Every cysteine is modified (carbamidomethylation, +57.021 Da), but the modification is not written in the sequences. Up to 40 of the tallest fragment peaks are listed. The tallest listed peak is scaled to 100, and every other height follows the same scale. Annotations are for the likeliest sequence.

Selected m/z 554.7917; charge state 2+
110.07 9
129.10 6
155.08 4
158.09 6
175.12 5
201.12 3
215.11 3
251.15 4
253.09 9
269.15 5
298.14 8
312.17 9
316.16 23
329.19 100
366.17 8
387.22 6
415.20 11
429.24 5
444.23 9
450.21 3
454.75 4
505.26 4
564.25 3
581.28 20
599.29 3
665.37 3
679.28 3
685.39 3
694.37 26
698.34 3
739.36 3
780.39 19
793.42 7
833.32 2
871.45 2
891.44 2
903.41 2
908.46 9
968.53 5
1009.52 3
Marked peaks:
y1 +R 175.12
y3 +PG 329.19
y4 +D 444.23
y5 +H 581.28
y6 +I 694.37
y7 +V 793.42
y8 +D 908.46
y9 +T 1009.52
y9++ 505.26
b2 +VT 201.12
b3 +D 316.16
b6 +VIH 665.37
b7 +D 780.39
y1-NH3 158.09
y2-NH3 215.11
y3-NH3 312.17
y5-NH3 564.25
y8-NH3 891.44
b3-H2O 298.14
PG internal 155.08
IH internal 251.15
HD internal 253.09
TDVI internal 429.24
imm(H) 110.07
Peptide call: VTDVIHDPGR (very high)
Elemental formula: C47H77N15O16
Precursor error: +1.4 ppm
Matched intensity: 81%
Measured neutral mass: 1107.569 Da

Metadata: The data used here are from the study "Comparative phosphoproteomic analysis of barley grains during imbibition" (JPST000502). The sample: organism: Hordeum vulgare; strain: Golden Promise; material: embryo; extract: phosphopeptide enrichment (HAMMOC, titania). The protein sample was treated with trypsin for digestion. The mass spectrometer used for acquisition was TripleTOF 5600.